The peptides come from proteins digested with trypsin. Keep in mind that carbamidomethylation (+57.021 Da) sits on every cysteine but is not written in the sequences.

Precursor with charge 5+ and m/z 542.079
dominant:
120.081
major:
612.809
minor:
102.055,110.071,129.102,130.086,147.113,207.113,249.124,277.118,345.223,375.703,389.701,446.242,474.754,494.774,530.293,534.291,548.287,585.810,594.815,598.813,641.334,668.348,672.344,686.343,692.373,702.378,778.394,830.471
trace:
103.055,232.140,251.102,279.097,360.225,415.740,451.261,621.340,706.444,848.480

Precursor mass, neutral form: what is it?
2705.359 Da; that is (m/z − 1.00728) times 5.

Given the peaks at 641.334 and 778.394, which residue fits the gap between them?
A gap of 137.060 fits histidine (H), residue mass 137.059.

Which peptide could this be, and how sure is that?
1. GRQLADHLGFEFFEASAKDNINVK (confidence 99%)

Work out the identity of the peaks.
[(102.055, "Imm-E"), (110.071, "Imm-H"), (120.081, "Imm-F"), (129.102, "y1-H2O"), (130.086, "y1-NH3"), (147.113, "y1"), (249.124, "internal-FE-CO"), (277.118, "internal-FE"), (360.225, "y3"), (389.701, "b7++"), (415.740, "y7++"), (446.242, "b8++"), (451.261, "y8++"), (474.754, "b9++"), (494.774, "y9++"), (530.293, "y10++"), (548.287, "b10++"), (585.810, "y11-H2O++"), (594.815, "y11++"), (612.809, "b11++"), (641.334, "b6"), (668.348, "y12++"), (686.343, "b12++"), (702.378, "y6"), (778.394, "b7"), (830.471, "y7")]

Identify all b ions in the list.
b6, b7, b8, b9, b10, b11 and b12.